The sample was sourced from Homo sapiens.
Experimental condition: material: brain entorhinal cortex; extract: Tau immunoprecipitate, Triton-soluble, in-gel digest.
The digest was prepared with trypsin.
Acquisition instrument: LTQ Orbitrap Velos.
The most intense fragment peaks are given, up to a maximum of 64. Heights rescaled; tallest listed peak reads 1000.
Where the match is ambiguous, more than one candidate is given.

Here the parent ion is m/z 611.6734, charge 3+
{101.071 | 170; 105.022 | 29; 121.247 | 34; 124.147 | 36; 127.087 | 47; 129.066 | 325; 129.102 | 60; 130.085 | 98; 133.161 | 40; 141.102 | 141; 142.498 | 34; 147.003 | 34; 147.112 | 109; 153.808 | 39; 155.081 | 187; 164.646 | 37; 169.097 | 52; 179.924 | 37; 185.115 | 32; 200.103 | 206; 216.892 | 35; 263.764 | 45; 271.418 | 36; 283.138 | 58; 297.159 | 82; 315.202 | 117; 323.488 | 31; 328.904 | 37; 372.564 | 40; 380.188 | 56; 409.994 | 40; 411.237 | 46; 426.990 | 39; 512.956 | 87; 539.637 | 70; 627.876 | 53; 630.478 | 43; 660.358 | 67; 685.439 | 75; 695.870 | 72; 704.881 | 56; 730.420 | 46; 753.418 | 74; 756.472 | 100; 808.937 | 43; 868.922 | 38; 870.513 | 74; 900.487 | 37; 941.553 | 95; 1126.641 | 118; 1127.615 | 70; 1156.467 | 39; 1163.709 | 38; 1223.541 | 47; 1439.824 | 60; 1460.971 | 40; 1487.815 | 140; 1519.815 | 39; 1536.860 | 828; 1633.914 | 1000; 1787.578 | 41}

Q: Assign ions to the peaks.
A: 147.112 y1 +K, 315.202 y3 +PA, 685.439 y6 +TRI, 756.472 y7 +A, 870.513 y8 +N, 941.553 y9 +A, 1126.641 y11 +GQ, 627.876 y12²⁺ +K, 1439.824 y14 +GQ, 1536.860 y15 +P, 1633.914 y16 +P, 129.066 b2 +GA, 200.103 b3 +A, 297.159 b4 +P, 129.102 y1-H2O, 130.085 y1-NH3, 1519.815 y15-NH3, 808.937 y16-NH3²⁺, 101.071 a2, 127.087 PG-CO internal, 141.102 AP-CO internal, 155.081 PG internal, 169.097 AP internal, 283.138 PGQ internal, 411.237 PGQK internal

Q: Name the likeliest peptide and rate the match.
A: GAAPPGQKGQANATRIPAK
Match probability: 99%